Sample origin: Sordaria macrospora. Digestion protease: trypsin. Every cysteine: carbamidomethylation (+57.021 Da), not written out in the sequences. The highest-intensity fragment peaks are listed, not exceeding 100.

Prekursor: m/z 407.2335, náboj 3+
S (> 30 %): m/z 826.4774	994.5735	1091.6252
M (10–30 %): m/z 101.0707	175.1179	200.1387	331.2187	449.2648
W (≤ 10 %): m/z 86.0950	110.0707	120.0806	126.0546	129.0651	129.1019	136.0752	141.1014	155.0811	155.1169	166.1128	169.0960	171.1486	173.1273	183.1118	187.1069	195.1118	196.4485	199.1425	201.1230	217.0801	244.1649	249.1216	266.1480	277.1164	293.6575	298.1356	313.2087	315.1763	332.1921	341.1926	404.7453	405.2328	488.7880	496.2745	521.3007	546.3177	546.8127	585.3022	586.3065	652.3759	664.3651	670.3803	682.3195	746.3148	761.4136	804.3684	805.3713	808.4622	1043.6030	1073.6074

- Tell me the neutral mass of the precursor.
  That works out to 1218.679 Da: (m/z − 1.00728) × 3.

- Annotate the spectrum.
  175.12	y1 +R
331.22	y2 +R
166.11	y2²⁺
826.48	y7
449.26	y8²⁺ +A
994.57	y9 +P
1091.63	y10 +P
546.32	y10²⁺
129.07	b2 +GA
313.21	y2-H2O
404.75	y7-H2O²⁺
405.23	y7-NH3²⁺
488.79	y9-H2O²⁺
1073.61	y10-H2O
101.07	a2
141.10	int(AP-CO)
155.08	int(PG)
169.10	int(AP)
195.11	int(PP)
266.15	int(APP)
496.27	int(PGLID)
652.38	int(PGLIDR)
86.10	Imm-L/I

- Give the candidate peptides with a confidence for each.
    GAPPAPGLIDRR (prob. 0.98)

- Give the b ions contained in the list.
  b2.

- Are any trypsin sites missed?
  Missed cleavages: 1; C-terminal to R11.

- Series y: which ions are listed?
  y1, y2, y7, y8, y9 and y10.